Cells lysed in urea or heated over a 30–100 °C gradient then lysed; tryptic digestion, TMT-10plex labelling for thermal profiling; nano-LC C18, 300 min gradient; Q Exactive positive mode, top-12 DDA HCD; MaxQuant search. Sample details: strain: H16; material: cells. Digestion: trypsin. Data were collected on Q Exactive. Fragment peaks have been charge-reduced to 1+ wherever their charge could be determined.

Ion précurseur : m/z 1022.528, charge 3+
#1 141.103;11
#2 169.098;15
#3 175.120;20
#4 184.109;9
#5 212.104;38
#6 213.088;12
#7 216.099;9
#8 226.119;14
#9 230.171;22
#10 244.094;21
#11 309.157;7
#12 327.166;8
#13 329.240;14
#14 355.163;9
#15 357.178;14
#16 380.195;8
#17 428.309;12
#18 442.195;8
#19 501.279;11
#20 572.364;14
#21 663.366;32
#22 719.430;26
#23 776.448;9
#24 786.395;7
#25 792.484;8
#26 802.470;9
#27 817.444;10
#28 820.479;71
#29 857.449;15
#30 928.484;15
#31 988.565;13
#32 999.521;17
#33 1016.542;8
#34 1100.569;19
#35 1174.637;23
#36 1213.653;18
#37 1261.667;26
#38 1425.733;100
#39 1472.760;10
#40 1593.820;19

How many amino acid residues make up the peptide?
28 residues long.

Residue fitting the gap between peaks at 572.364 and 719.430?
The spacing comes out at 147.066. That corresponds to phenylalanine (F), residue mass 147.068.

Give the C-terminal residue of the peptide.
R = arginine.

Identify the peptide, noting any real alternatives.
1. (tmt)-VVGSFTPAGESPNPAPDLTAAGHPIMFR: secure

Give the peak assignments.
1425.733,y13
820.479,b6
212.104,internal-PN
663.366,y5
719.430,b5
1261.667,b11
1174.637,b10
230.171,whole tag
175.120,y1
1100.569,y10
1593.820,y15
1213.653,y11
999.521,y9
928.484,y8
169.098,internal-PA
857.449,y7
572.364,b4
329.240,b1
226.119,internal-PAG
988.565,b8
213.088,internal-PD
428.309,b2
141.103,internal-PA-CO
1472.760,b13
355.163,internal-PAGE
184.109,internal-PN-CO
802.470,b6-H2O
442.195,internal-PAGES
792.484,a6
380.195,internal-PNPA
327.166,internal-TPAG
309.157,internal-PNP

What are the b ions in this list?
b1, b2, b4, b5, b6, b8, b10, b11 and b13.

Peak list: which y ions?
y1, y5, y7, y8, y9, y10, y11, y13 and y15.

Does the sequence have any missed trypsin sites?
Zero.

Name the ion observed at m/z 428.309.
m/z 428.309, ion b2, the first 2 residues (VV), charge 1+.